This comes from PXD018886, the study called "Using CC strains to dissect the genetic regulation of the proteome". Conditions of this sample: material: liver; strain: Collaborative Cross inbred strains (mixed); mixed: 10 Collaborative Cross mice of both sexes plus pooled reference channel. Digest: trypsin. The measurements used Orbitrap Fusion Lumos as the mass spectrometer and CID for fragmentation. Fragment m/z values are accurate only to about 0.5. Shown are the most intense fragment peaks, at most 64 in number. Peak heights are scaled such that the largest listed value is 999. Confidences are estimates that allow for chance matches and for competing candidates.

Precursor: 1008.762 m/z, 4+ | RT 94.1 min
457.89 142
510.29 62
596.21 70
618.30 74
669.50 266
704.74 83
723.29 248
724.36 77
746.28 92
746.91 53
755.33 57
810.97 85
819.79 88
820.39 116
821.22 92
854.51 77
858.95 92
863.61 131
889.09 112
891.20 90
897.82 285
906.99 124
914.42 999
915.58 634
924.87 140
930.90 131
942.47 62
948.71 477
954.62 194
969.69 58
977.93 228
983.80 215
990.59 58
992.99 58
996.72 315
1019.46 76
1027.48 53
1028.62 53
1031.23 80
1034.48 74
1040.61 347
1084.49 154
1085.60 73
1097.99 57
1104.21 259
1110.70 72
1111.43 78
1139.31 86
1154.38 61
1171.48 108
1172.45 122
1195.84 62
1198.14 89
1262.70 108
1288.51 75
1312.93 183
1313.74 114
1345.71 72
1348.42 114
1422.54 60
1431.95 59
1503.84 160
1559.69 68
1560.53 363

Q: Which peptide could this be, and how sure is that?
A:
1) (tmt)-HLGWPQAGNM(ox)ATESSPLTTHVLDTASGLPAQGLC(cam)LR [0.99]

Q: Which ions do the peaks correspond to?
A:
618.30 y5
746.28 y6
914.42 y8
457.89 y8++
1027.48 y9
1084.49 y10
1171.48 y11
1110.70 y21++
1312.93 y25++
1348.42 y26++
723.29 b4
820.39 b5
1019.46 b7
510.29 b7++
669.50 b10++
704.74 b11++
755.33 b12++
819.79 b13++
863.61 b14++
906.99 b15++
858.95 b22+++
930.90 b24+++
983.80 b26+++
1559.69 b28++
1040.61 b28+++
1104.21 b19-H2O++ or y32+++
1172.45 b20-H2O++ or b9-H2O
724.36 b4 isotope
915.58 y8 isotope
1085.60 y10 isotope

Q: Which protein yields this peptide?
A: 5-hydroxyisourate hydrolase (Urah, A0A0A0MQC3), residues 15 to 50.

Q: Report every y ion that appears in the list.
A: y5, y6, y8, y9, y10, y11, y21, y25 and y26.

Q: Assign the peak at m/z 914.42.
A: The ion observed at m/z 914.42 is y8. It represents the last 8 residues (PAQGLCLR), charge 1+.